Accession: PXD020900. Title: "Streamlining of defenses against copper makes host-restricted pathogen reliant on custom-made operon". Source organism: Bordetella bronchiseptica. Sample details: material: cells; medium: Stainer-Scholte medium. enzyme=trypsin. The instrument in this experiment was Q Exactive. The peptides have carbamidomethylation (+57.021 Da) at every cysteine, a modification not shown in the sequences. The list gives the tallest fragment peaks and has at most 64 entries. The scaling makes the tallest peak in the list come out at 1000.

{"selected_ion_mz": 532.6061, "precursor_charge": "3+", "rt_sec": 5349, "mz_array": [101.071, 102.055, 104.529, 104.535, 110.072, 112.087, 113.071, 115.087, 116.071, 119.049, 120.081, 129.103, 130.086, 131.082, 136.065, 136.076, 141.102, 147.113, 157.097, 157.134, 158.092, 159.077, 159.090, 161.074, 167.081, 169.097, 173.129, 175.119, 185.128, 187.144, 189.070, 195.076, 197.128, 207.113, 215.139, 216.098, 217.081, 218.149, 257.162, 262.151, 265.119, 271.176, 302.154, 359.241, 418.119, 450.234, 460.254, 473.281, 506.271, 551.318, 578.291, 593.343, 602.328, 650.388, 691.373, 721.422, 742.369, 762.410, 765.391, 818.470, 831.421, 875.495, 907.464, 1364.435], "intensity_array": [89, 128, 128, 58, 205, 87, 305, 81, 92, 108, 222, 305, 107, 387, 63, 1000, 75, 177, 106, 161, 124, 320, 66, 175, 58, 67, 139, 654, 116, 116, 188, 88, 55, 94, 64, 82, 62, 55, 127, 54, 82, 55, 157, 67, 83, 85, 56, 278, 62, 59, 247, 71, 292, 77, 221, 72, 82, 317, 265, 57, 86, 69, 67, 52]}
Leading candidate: KSGALTDSAYENAIR
Match probability: 0.90
Next best: none in contention
Calculated mass: 1594.7951 Da
Bonds covered: 5 of 14
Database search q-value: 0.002
Cleavage: one end was not made by the enzyme
Residues whose order the peaks leave open: K1-A9, A13-I14
Ions assigned: 102.06 (Imm-E), 112.09 (Imm-R-17), 136.08 (Imm-Y), 158.09 (y1-17), 175.12 (y1), 216.10 (int(SGA)), 271.18 (y2-17), 359.24 (y3), 473.28 (y4), 602.33 (y5), 742.37 (b8-18), 765.39 (y6), 831.42 (b9)